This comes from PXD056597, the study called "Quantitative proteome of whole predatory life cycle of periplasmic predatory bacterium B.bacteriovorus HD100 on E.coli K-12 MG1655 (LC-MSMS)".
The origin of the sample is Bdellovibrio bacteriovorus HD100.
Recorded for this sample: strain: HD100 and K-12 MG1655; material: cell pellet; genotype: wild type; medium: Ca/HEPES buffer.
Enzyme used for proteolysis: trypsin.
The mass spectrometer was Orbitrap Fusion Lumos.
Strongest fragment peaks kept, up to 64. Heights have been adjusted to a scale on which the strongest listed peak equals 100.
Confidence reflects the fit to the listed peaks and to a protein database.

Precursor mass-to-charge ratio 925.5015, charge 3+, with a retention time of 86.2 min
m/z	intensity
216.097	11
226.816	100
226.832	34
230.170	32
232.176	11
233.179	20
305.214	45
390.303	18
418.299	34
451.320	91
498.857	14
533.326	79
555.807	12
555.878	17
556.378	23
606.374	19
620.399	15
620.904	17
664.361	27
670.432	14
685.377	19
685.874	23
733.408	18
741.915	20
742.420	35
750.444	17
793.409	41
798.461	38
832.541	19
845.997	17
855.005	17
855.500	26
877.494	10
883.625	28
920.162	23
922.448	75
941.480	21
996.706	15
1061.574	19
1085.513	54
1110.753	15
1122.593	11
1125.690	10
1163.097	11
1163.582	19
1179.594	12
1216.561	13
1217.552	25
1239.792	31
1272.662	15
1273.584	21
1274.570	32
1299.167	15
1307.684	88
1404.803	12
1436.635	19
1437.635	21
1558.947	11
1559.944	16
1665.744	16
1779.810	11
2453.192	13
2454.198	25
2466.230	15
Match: (+304.21)-LDMEEYMGYVENLK(+304.21)K(+304.21) 99%
PTMs: a TMTpro tag on the N-terminus, a TMTpro tag on K14 and a TMTpro tag on K15 | Formula: C106[13C]21H203N21[15N]6O36S2 | Mass error: -0.9 ppm | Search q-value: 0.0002 | Protein match: HEPN domain-containing protein (Bd0786, Q6MPQ9) | Location: 104-118 | Protein's organism: Bdellovibrio bacteriovorus
Matched peaks:
mz,ion
451.320,y1
883.625,y2
996.706,y3
498.857,y3²⁺
1110.753,y4
555.878,y4²⁺
1239.792,y5
620.399,y5²⁺
1558.947,y8
418.299,b1
533.326,b2
664.361,b3
793.409,b4
922.448,b5
1085.513,b6
1216.561,b7
1273.584,b8
1436.635,b9
390.303,a1
305.214,intact tag
556.378,y4²⁺ iso1
620.904,y5²⁺ iso1
1437.635,b9 iso1
1559.944,y8 iso1